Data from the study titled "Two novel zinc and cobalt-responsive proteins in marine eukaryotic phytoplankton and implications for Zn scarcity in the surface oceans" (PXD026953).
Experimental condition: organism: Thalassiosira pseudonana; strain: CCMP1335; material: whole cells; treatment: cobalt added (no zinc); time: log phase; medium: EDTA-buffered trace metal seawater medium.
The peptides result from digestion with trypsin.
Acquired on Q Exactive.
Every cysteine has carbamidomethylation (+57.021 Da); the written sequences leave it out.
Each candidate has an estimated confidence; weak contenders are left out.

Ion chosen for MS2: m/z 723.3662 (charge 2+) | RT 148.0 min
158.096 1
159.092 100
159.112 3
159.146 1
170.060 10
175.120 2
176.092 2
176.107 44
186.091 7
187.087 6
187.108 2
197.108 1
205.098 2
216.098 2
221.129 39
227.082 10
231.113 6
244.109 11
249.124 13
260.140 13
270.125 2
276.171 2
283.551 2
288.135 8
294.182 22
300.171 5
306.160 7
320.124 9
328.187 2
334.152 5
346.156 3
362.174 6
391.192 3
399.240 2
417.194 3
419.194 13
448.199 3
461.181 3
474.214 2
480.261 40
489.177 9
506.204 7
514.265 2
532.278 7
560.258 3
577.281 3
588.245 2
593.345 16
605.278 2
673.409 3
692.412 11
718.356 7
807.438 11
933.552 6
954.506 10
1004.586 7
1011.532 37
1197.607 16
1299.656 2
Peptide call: FTWGFDVIWFK
Probability: 99%
Competing matches: -
Molecular formula: C76H96N14O15
Calculated mass: 1444.7180 Da
Mass error: -0.1 ppm
Matched intensity: 73%
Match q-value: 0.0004
Residues whose order the peaks leave open: F1-T2, F10-K11
Marked peaks:
m/z 159.092: imm. W
m/z 205.098: internal-GF
m/z 221.129: a2
m/z 231.113: b2-18
m/z 244.109: internal-WG
m/z 249.124: b2
m/z 260.140: internal-TW-28
m/z 270.125: internal-TW-18
m/z 276.171: y2-18
m/z 288.135: internal-TW
m/z 294.182: y2
m/z 300.171: internal-IW
m/z 306.160: internal-WF-28
m/z 320.124: internal-GFD
m/z 328.187: internal-DVI
m/z 334.152: internal-WF
m/z 362.174: internal-FDV
m/z 399.240: internal-VIW
m/z 417.194: b3-18
m/z 419.194: internal-GFDV
m/z 474.214: b4-18
m/z 480.261: y3
m/z 506.204: internal-WGFD
m/z 514.265: internal-DVIW
m/z 593.345: y4
m/z 692.412: y5
m/z 807.438: y6
m/z 954.506: y7
m/z 1011.532: y8
m/z 1197.607: y9